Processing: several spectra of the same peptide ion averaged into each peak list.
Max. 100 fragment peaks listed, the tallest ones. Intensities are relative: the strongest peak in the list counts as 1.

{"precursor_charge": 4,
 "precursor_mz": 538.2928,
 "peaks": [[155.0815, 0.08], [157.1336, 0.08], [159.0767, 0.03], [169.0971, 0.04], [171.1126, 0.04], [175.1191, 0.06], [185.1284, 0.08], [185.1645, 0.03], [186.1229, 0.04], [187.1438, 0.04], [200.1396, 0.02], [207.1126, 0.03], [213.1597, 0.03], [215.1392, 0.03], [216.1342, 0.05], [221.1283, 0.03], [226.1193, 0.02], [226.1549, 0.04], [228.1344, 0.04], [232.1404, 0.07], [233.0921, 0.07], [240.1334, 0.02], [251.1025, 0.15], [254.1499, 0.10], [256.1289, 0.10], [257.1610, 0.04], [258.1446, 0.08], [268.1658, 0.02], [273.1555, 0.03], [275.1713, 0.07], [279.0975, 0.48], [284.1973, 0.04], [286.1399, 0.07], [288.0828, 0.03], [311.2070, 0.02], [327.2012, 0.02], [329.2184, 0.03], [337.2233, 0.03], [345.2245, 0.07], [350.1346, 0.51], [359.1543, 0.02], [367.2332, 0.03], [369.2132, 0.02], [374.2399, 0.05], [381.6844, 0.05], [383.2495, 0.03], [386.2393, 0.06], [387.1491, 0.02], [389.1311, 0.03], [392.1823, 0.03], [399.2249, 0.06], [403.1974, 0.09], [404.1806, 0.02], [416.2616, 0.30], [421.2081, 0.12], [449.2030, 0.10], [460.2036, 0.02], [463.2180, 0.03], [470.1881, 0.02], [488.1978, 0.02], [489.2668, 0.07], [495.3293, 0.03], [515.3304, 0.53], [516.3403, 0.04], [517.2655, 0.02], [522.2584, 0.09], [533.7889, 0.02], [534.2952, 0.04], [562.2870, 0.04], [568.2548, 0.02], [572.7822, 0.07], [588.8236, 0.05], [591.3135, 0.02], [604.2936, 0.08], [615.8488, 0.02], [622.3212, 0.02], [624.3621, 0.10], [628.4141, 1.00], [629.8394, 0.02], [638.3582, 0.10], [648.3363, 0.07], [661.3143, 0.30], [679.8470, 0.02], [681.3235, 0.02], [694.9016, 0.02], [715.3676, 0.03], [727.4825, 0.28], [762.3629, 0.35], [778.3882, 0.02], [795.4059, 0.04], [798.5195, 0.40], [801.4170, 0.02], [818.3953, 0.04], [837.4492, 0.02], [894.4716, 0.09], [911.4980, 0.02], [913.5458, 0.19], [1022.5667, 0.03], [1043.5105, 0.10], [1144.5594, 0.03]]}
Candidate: S(+57.02)KIFDFVKPGVITGDDVQK - confident, 99%
Mods: carbamidomethylation on S1
Molecular formula: C98H156N24O30
Share of listed intensity explained: 23%
Protein's organism: Escherichia coli
Marked peaks: y7 (762.3629) | y6 (661.3143) | internal PGV (254.1499) | b2-NH3 (256.1289) | b11++ (638.3582) | b7 (894.4716) | y2-NH3 (258.1446) | y5 (604.2936) | y4 (489.2668) | b5 (648.3363) | y2 (275.1713) | b3 (386.2393) | y3 (374.2399) | b10++ (588.8236) | y7++ (381.6844) | y2-H2O (257.1610) | b6 (795.4059) | internal TGDD (389.1311) | internal GDD (288.0828) | b8 (1022.5667) | b2 (273.1555) | internal PGVI (367.2332) | b11-NH3++ (629.8394) | internal GDDV (387.1491) | b3-NH3 (369.2132) | prec-H2O++++ (533.7889) | b12++ (694.9016)

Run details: Source organism: Escherichia coli. Fragmentation was carried out by HCD.